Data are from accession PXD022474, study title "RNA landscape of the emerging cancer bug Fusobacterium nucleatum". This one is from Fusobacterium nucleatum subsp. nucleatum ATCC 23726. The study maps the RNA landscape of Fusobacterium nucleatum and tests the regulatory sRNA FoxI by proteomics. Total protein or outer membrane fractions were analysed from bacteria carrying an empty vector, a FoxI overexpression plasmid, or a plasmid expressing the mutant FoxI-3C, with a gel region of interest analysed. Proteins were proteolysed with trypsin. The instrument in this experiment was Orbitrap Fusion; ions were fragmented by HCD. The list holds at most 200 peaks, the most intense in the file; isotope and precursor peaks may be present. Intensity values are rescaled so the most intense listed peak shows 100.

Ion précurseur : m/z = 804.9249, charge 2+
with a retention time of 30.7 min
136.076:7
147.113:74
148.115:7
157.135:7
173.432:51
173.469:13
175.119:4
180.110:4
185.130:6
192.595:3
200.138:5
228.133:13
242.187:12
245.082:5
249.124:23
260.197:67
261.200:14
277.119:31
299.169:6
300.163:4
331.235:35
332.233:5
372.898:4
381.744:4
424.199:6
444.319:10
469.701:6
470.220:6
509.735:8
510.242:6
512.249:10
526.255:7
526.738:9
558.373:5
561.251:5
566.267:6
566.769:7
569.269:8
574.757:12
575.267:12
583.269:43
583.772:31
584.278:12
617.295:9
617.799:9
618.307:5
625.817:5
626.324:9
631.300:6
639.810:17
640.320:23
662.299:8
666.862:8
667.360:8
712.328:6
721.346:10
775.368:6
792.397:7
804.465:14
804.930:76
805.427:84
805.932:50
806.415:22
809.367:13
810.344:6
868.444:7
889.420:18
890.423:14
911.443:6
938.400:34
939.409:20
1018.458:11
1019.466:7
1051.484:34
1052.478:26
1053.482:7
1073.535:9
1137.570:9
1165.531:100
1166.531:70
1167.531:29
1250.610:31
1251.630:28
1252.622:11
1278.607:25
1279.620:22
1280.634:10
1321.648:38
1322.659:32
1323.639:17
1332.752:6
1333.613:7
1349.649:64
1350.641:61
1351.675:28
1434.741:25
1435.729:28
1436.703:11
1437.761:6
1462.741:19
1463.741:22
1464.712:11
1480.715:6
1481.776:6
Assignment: FEFNRDELNLALK
How sure: 99%
Modified residues: none | Formula: C73H113N19O22 | Explained intensity: 56% | Protein match: DNA polymerase III, beta subunit (dnaN, D5RAM5) | Residues: 251-263 | Protein's organism: Fusobacterium nucleatum | Observed mass: 1607.835 Da | Stretches of unproven order: F1-E2, F3-D6
Interpreted peaks:
1165.531: b9
147.113: y1
1166.531: b9 M+1
260.197: y2
1349.649: b11
1350.641: b11 M+1
583.269: b9++
1321.648: a11
331.235: y3
938.400: b7
1051.484: b8
1322.659: a11 M+1
277.119: b2
583.772: b9++ M+1
1167.531: b9 M+2
1434.741: a12
1278.607: b10
249.124: a2
1279.620: b10 M+1
1463.741: b12 M+1
939.409: b7 M+1
1462.741: b12
639.810: b10++
261.200: y2 M+1
809.367: b6
228.133: internal LN
242.187: y2-H2O
574.757: b9-NH3++
584.278: b9++ M+2
1280.634: b10 M+2
444.319: y4
667.360: y11++ M+1
666.862: y11++
526.255: b8++
148.115: y1 M+1
157.135: internal LA-CO
469.701: b7++
185.130: internal LA
631.300: b10-NH3++
200.138: internal LN-CO